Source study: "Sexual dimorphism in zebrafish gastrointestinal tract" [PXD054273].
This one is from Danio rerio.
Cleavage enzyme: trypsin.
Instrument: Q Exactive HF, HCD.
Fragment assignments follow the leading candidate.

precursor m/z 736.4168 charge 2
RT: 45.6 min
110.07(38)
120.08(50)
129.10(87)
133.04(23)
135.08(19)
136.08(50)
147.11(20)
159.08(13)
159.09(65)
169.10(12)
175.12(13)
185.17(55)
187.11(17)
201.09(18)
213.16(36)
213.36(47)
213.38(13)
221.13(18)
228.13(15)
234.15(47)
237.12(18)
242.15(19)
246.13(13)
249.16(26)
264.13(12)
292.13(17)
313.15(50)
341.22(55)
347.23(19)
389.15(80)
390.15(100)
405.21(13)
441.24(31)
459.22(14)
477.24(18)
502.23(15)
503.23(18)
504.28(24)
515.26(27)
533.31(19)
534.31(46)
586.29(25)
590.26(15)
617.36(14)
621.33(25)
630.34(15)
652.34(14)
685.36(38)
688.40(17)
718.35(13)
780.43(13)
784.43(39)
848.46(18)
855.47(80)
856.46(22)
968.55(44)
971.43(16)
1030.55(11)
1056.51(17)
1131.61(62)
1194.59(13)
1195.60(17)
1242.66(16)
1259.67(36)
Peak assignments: 147.11 y1; 515.26 y4; 586.29 y5; 685.36 y6; 784.43 y7; 855.47 y8; 968.55 y9; 1131.61 y10; 1259.67 y11; 630.34 y11(2+); 213.16 b2; 341.22 b3; 504.28 b4; 617.36 b5; 688.40 b6; 129.10 y1-18; 1242.66 y11-17; 621.33 y11-18(2+); 185.17 a2; 405.21 internal-IQY; 110.07 Imm-H; 136.08 Imm-Y
Suggested sequence: VIQYLAVVASSH(cam)K (moderate, 70%)
Observed mass: 1470.819 Da